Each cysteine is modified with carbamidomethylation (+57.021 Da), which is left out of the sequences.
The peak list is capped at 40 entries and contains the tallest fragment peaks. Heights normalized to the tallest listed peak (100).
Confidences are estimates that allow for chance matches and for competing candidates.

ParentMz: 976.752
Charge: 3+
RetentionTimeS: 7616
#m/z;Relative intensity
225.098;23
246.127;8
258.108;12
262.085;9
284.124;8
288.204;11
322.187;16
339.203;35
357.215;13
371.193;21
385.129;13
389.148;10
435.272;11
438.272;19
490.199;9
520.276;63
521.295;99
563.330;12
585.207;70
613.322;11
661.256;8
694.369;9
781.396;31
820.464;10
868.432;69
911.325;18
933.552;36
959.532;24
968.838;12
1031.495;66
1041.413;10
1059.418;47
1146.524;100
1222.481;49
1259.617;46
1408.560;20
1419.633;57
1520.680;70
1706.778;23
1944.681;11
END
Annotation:
y2 +FR	322.187
y3 +L	435.272
y4 +Q	563.330
y5 +M	694.369
y6 +S	781.396
y7 +S	868.432
y8 +Y	1031.495
y9 +D	1146.524
y10 +L	1259.617
y11 +C	1419.633
y12 +T	1520.680
y13 +W	1706.778
b2 +SH	225.098
b3 +C	385.129
b5 +AE	585.207
b9	1059.418
b10 +Y	1222.481
b11 +W	1408.560
b9-18	1041.413
internal TC	262.085
internal CLD	389.148
internal TCLD	490.199
Possible identities:
1. SHCAEPFTEYWTCLDYSSMQLFR (confidence 0.99)
Modifications: only the fixed ones; Chemical formula: C130H182N32O40S3; Calculated mass: 2927.2353 Da; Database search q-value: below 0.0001; Source protein: NADH dehydrogenase [ubiquinone] 1 alpha subcomplex subunit 8 (Ndufa8, F7EXQ7); Protein's organism: Rattus norvegicus; Residues the ladder does not order: S1-H2, A4-E5, P6-E9, F22-R23

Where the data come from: Sample origin: Rattus norvegicus. The study tests whether the 2-phenyloxazole compound PHOX15, which inhibits tau aggregation and the tau kinases GSK3β and Cdk5, changes protein levels and phosphorylation in neuronal cells. Neuronally differentiated rat PC12 cells were treated with PHOX15 or DMSO carrier and analysed by label-free proteomics and TiO2-enriched phosphoproteomics. The digesting enzyme was trypsin. Run on Q Exactive.